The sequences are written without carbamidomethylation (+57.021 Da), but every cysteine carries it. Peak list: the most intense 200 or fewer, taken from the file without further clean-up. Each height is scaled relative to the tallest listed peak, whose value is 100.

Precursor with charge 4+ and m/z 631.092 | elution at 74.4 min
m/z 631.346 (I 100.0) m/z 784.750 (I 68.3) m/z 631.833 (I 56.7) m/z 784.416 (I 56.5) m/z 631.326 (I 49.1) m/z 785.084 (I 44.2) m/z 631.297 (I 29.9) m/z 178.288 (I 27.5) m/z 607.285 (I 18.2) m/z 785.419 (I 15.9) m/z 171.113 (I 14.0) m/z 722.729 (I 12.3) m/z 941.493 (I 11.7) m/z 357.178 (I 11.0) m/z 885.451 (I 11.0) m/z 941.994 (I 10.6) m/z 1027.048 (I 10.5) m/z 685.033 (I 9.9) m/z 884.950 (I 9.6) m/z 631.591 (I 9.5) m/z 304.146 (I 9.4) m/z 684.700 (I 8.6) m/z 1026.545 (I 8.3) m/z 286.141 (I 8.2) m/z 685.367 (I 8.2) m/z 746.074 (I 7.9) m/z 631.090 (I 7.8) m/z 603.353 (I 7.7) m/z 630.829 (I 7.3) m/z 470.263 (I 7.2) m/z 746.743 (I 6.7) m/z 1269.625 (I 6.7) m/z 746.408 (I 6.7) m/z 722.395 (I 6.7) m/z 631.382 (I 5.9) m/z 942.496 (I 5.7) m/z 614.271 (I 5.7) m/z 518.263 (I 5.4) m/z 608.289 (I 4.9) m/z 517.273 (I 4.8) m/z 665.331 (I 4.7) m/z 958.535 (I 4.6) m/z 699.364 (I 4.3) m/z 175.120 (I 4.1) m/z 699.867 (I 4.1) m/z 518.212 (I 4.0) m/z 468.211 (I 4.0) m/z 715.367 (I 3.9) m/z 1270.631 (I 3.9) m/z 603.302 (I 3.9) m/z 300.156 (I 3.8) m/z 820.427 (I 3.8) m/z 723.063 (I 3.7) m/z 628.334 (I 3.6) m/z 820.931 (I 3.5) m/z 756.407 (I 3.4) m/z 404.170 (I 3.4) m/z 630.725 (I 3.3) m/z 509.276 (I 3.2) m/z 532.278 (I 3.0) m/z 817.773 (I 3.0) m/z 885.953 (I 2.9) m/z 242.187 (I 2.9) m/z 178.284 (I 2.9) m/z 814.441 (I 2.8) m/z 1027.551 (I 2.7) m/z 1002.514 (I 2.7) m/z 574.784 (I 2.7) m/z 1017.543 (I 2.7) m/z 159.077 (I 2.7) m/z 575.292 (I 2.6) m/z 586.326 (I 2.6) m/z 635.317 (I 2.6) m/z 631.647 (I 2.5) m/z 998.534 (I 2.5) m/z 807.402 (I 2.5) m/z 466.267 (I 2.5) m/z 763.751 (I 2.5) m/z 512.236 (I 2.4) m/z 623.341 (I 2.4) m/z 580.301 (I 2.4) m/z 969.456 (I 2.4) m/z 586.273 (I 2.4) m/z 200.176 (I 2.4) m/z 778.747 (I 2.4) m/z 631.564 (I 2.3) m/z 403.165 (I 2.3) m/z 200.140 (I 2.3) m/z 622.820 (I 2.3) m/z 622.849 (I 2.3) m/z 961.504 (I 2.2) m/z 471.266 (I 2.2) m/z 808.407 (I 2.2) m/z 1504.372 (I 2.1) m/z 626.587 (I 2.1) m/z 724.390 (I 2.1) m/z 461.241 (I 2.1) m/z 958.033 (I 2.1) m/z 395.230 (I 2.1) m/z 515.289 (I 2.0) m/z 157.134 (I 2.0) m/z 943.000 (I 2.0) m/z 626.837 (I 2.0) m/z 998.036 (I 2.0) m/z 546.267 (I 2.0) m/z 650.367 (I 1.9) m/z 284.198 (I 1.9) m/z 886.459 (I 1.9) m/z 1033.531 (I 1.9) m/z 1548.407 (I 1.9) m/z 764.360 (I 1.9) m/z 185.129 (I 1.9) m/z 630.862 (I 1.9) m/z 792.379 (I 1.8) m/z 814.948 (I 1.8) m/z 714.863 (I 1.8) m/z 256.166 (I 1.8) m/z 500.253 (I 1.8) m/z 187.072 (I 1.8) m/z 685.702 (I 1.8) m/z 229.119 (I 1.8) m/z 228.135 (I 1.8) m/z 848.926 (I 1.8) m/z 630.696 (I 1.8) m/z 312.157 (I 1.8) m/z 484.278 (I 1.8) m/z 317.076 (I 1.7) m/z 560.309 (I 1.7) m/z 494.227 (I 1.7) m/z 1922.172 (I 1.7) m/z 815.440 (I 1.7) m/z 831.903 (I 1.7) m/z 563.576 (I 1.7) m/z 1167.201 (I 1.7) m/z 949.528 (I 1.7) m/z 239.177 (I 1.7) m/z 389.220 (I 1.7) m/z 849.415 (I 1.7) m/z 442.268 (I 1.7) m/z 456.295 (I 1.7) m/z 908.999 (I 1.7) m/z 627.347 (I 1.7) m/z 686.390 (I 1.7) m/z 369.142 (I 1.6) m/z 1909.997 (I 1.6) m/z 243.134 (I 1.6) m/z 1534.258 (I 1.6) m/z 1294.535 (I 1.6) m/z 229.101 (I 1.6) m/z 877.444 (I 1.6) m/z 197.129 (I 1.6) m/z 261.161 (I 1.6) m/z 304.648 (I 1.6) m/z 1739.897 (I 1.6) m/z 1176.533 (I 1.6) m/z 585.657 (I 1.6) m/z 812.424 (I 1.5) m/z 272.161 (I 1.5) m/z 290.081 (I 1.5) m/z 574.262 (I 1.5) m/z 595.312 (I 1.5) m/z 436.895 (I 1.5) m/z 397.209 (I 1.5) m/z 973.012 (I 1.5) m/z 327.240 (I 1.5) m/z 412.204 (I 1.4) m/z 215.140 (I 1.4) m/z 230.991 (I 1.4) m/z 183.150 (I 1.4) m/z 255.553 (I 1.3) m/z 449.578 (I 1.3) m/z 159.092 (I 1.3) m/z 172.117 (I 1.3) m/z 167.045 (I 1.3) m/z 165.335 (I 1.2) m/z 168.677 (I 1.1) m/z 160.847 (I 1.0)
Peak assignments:
* 175.120 = y1 +R
* 607.285 = y5
* 304.146 = y5^2+
* 807.402 = y7 +TV
* 518.263 = y9^2+ +DL
* 1269.625 = y11 +PH
* 635.317 = y11^2+
* 699.364 = y12^2+ +K
* 820.427 = y14^2+ +EI
* 884.950 = y15^2+ +E
* 941.493 = y16^2+ +L
* 998.036 = y17^2+ +L
* 1026.545 = y18^2+ +G
* 684.700 = y18^3+
* 722.395 = y19^3+ +L
* 746.074 = y20^3+ +A
* 784.416 = y21^3+ +D
* 171.113 = b2 +AV
* 286.141 = b3 +D
* 357.178 = b4 +A
* 470.263 = b5 +L
* 958.033 = b18^2+
* 1017.543 = y18-H2O^2+
* 509.276 = b6-H2O
* 949.528 = b18-NH3^2+
* 442.268 = a5
* 626.587 = p-H2O^4+
* 626.837 = p-NH3^4+
* 631.090 = p^4+
* 157.134 = internal AL-CO
* 159.077 = internal DA-CO
* 185.129 = internal AL
* 187.072 = internal DA
* 197.129 = internal VP
* 215.140 = internal LT
* 229.119 = internal DL
* 242.187 = internal IK
* 243.134 = internal LE
* 284.198 = internal LGL
* 300.156 = internal DAL
* 461.241 = internal TVPY
* 172.117 = b2 isotope
* 304.648 = y5^2+ isotope
* 471.266 = b5 isotope
* 608.289 = y5 isotope
* 685.033 = y18^3+ isotope
* 685.367 = y18^3+ 2nd isotope
* 685.702 = y18^3+ 3rd isotope
* 699.867 = y12^2+ isotope
* 722.729 = y19^3+ isotope
* 723.063 = y19^3+ 2nd isotope
* 746.408 = y20^3+ isotope
* 746.743 = y20^3+ 2nd isotope
* 784.750 = y21^3+ isotope
* 785.084 = y21^3+ 2nd isotope
* 785.419 = y21^3+ 3rd isotope
* 808.407 = y7 isotope
* 820.931 = y14^2+ isotope
* 885.451 = y15^2+ isotope
* 885.953 = y15^2+ 2nd isotope
* 886.459 = y15^2+ 3rd isotope
* 941.994 = y16^2+ isotope
* 942.496 = y16^2+ 2nd isotope
* 943.000 = y16^2+ 3rd isotope
* 958.535 = b18^2+ isotope
* 998.534 = y17^2+ isotope
* 1027.048 = y18^2+ isotope
* 1027.551 = y18^2+ 2nd isotope
* 1270.631 = y11 isotope
Leading candidate: AVDALGLLEEIKPHDLTVPYGDR [99%]
Elemental formula: C113H181N29O36; Theoretical neutral mass: 2520.3224 Da; Matched intensity: 50%; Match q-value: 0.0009; Source protein: Valine--tRNA ligase (valS, Q8XCB3); Position in protein: 347-369; Protein's organism: Escherichia coli; Observed mass: 2520.339 Da

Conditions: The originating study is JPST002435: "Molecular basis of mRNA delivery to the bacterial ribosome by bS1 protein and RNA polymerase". Source species: Escherichia coli. Whole-cell cross-linking of E. coli, RpoB pull-down, digestion, peptide size-exclusion chromatography fractionation; LC-MS/MS on Orbitrap Fusion Lumos. Sample conditions: fraction: peptide SEC fraction 7. Proteolytic enzyme: trypsin. Run on Orbitrap Fusion Lumos, fragmented with HCD.